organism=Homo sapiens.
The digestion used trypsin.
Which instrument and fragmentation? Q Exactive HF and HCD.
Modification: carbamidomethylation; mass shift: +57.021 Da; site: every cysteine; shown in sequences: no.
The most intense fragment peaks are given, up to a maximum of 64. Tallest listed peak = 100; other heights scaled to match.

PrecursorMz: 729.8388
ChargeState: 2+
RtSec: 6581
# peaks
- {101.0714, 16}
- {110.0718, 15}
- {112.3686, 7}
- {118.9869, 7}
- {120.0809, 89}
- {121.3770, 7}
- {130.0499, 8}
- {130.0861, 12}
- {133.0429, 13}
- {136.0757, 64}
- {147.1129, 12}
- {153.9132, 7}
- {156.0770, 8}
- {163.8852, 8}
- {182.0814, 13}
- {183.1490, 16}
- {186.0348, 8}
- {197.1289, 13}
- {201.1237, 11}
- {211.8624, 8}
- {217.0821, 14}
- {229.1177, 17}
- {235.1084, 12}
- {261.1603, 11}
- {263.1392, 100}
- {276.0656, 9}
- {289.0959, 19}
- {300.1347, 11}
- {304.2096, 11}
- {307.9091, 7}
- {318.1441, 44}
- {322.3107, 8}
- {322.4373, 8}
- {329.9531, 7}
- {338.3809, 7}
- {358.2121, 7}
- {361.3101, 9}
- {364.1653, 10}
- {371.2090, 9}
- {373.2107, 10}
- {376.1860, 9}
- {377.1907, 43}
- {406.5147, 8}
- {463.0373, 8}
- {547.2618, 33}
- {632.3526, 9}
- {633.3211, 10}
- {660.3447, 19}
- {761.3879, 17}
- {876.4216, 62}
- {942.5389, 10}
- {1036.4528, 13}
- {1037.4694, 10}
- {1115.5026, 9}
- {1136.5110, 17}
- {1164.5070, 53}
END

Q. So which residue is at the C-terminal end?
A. Y, tyrosine.

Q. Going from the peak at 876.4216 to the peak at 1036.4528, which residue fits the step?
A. A difference of 160.0312 is observed; it matches cysteine (C) with carbamidomethylation, residue mass 160.0306.

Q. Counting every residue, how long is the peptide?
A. Residues: 11.

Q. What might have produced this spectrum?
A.
  DRFQLTDCQIY - 99%

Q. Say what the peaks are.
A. Imm-Q 101.0714 | Imm-F 120.0809 | Imm-C(cam) 133.0429 | Imm-Y 136.0757 | y1 182.0814 | b4 547.2618 | a5 632.3526 | b5 660.3447 | b6 761.3879 | b7 876.4216 | b8 1036.4528 | a9 1136.5110 | b9 1164.5070

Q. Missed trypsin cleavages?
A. 1, after R2.

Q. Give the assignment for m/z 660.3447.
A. For m/z 660.3447, the assignment is b5: the first 5 residues (DRFQL), charge 1+.

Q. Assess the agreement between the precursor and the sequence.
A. That is an error of +1.5 ppm, since the calculated m/z is 729.8377.